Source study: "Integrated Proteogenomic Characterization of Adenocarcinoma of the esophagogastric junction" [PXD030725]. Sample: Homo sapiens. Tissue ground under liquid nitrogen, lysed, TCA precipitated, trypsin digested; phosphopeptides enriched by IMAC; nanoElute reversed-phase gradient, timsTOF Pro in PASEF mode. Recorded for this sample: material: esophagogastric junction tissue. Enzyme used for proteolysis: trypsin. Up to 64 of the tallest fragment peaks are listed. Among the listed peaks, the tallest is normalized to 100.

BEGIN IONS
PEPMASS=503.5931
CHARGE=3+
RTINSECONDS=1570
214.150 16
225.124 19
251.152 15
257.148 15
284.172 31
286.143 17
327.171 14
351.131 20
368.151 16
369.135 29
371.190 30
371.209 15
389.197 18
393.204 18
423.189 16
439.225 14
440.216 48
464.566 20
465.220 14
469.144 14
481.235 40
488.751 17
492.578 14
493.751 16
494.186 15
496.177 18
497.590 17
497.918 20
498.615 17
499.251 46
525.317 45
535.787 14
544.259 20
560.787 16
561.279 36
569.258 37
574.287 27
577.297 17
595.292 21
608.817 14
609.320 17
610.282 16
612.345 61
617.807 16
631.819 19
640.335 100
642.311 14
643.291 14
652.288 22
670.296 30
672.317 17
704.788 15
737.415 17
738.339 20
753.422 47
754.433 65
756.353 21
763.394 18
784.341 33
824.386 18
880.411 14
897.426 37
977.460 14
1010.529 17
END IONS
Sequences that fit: {"QELQEQLDLQHK": "almost certain"}
Mods: none
Theoretical neutral mass: 1507.7631 Da
Bonds covered: 6 of 11
From protein: Mitotic spindle assembly checkpoint protein MAD1 (MAD1L1, Q9Y6D9)
Residues: 188-199
Taxon: Homo sapiens
Assignments: 284.172 [y2]; 371.190 [b3]; 481.235 [b4-H2O]; 497.590 [precursor-H2O+++]; 497.918 [precursor-NH3+++]; 499.251 [b4]; 525.317 [y4]; 560.787 [y9-H2O++]; 561.279 [y9-NH3++]; 610.282 [b5-H2O]; 640.335 [y5]; 738.339 [b6-H2O]; 753.422 [y6]; 756.353 [b6]; 1010.529 [y8]